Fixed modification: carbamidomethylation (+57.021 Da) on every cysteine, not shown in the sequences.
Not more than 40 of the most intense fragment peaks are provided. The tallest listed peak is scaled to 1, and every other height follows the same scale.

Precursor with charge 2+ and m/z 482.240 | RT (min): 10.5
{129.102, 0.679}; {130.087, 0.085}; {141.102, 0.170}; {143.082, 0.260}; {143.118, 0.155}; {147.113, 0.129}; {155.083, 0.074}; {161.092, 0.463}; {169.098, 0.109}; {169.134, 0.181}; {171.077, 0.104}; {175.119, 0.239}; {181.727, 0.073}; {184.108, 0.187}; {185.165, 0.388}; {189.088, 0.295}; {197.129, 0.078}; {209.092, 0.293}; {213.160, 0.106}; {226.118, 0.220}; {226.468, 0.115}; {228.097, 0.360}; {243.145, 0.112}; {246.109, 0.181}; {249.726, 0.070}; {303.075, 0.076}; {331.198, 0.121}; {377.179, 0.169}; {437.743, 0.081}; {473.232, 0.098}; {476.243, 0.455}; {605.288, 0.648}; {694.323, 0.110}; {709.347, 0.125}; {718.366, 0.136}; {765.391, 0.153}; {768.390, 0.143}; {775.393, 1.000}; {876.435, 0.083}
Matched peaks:
y1	175.119
y3	377.179
y4	476.243
y5	605.288
y6	718.366
y7	775.393
y8	876.435
b2	189.088
b3	246.109
b2-H2O	171.077
b3-H2O	228.097
a2	161.092
parent-H2O++	473.232
Likeliest peptide: STGLEVSDR, 99%
Modified residues: none
Elemental formula: C38H66N12O17
Explained intensity: 50%
Precursor neutral mass: 962.465 Da

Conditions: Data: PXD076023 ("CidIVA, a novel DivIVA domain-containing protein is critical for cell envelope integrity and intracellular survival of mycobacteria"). Experimental condition: organism: Mycobacterium smegmatis; material: cell lysate immunoprecipitate; treatment: anti-FLAG pull-down; time: 12 h growth. Digestion protease: trypsin. Instrument and fragmentation method: orbitrap, HCD.